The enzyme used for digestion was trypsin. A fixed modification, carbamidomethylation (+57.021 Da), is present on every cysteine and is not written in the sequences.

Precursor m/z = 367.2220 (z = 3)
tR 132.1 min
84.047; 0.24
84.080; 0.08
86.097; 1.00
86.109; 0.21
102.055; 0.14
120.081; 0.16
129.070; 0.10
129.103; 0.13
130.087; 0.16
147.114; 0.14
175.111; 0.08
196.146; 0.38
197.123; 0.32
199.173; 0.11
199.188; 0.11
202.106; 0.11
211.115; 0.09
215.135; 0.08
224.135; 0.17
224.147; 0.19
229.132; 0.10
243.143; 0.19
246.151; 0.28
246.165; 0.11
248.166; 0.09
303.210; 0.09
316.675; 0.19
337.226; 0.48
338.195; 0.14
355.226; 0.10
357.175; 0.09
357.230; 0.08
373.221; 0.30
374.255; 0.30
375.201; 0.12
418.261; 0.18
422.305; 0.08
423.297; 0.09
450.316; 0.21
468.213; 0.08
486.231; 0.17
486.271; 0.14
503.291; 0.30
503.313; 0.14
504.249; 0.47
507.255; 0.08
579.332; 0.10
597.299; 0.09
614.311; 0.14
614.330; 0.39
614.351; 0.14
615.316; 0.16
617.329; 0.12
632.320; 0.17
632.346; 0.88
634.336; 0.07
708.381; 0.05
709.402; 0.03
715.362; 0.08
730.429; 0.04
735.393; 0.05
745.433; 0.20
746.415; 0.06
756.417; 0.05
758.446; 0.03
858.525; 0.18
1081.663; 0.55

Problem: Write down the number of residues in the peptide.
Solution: A total of 9 residues.

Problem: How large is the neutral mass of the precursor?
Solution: 1098.644 Da, obtained as 3 × (m/z − 1.00728).

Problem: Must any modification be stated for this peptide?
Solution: The answer is no.

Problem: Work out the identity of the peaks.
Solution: y1 (147.11) | y2 (303.21) | y3 (374.26) | y4 (503.29) | y5 (632.35) | y5++ (316.68) | y6 (745.43) | y6++ (373.22) | y7 (858.53) | b3 (355.23) | y1-H2O (129.10) | y1-NH3 (130.09) | y3-NH3 (357.23) | y4-NH3 (486.27) | y4-H2O++ (243.14) | y5-H2O (614.33) | y5-NH3 (615.32) | b2-H2O (224.14) | b3-H2O (337.23) | b4-H2O (450.32) | b5-H2O (579.33) | b6-H2O (708.38) | b6-NH3 (709.40) | int. EEAR (486.23) | imm E-H2O (84.05) | imm K-NH3 (84.08) | imm L/I (86.10) | imm E (102.06)

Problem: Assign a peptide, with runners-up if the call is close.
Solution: QLLIEEARK
Certainty: very high, 99%
Lower-ranked matches: none in contention

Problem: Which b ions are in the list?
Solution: b3.